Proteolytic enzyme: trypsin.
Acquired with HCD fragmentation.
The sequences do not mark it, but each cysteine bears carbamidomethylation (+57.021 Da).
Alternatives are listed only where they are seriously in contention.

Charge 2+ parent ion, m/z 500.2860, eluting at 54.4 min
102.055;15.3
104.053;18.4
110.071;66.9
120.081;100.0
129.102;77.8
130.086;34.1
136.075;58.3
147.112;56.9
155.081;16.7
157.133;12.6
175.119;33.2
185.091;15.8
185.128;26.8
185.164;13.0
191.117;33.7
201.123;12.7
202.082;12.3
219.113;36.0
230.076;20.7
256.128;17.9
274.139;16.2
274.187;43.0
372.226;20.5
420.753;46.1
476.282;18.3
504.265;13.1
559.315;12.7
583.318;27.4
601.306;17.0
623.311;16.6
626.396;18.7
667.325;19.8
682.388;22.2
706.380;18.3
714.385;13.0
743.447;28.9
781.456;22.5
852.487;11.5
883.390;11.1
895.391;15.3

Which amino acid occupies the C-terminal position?
That is lysine (K).

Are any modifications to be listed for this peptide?
No modification to report.

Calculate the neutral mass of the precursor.
Neutral mass: 998.557 Da; formula: (m/z − 1.00728) × 2.

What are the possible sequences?
FAVVHELGK - 99%

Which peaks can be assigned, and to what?
147.112 [y1 +K] | 583.318 [y5] | 682.388 [y6 +V] | 781.456 [y7 +V] | 852.487 [y8 +A] | 219.113 [b2 +FA] | 129.102 [y1-H2O] | 130.086 [y1-NH3] | 191.117 [a2] | 102.055 [immonium E] | 110.071 [immonium H] | 120.081 [immonium F]

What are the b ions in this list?
b2.